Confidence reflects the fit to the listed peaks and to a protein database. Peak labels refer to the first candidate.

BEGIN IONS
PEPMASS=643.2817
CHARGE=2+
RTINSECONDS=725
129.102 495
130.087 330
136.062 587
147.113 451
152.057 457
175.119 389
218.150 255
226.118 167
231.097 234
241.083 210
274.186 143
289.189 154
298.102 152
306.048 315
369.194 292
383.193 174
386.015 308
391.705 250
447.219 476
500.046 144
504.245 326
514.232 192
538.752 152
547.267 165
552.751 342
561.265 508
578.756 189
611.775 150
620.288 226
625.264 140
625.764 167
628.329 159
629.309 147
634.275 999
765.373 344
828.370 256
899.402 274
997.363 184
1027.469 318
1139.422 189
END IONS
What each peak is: 129.102 = y(1)-H2O; 130.087 = y(1)-NH3; 147.113 = y(1); 218.150 = y(2); 231.097 = a(2); 241.083 = b(2)-H2O; 289.189 = y(3); 298.102 = b(3)-H2O; 514.232 = y(11)^2+; 578.756 = y(12)^2+; 634.275 = prec-H2O^2+; 828.370 = y(8); 899.402 = y(9); 997.363 = b(10); 1027.469 = y(11)
Putative peptide: EEGAASTAEEAAK and a sodium ion in place of a proton (+21.982 Da), position not fixed by the fragments
Reliability: strong, 90%
Close rivals: n/a
Observed mass: 1284.549 Da

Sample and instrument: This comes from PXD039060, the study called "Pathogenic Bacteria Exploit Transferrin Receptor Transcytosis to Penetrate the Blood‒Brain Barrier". The sample under study is from Homo sapiens. The sample: strain: HBMEC (human brain microvascular endothelial cells). Proteolytic enzyme: trypsin. Instrument used: Q Exactive HF. Fragmentation used: HCD.